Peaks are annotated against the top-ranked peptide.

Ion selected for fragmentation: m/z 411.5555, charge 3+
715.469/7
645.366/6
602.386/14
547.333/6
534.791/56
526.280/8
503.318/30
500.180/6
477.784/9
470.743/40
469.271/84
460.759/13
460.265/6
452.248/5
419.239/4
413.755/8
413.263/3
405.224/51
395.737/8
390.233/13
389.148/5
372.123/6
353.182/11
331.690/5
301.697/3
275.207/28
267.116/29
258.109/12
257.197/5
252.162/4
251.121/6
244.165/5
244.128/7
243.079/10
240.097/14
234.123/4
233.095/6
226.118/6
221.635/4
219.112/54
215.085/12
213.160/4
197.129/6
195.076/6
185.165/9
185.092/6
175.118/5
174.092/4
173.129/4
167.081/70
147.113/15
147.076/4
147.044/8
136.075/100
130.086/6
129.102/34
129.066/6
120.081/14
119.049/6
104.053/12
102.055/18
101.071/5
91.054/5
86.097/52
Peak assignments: y1 = 147.113, y2 = 275.207, y3 = 390.233, y4 = 503.318, y4++ = 252.162, y5 = 602.386, y5++ = 301.697, y6 = 715.469, y1-H2O = 129.102, y1-NH3 = 130.086, y2-H2O = 257.197, y7-H2O++ = 413.263, y7-NH3++ = 413.755, y8-H2O++ = 477.784, b2-H2O = 243.079, b3-H2O = 372.123, b4-H2O = 500.180, a1 = 102.055, a2 = 233.095, internal-MEQ = 389.148, immonium L/I = 86.097, immonium Q = 101.071, immonium M = 104.053
Best match: EMEQLVLDKK (99%)
Formula: C53H93N13O18S; Precursor error: -2.9 ppm; Backbone bonds with an ion: 6 of 9; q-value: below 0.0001; Observed mass: 1231.645 Da; Order not fixed by the main ion series: E1-Q4

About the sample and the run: Organisms in this study: Homo sapiens and Mus musculus. The digest was prepared with trypsin. Spectrometer: Q Exactive.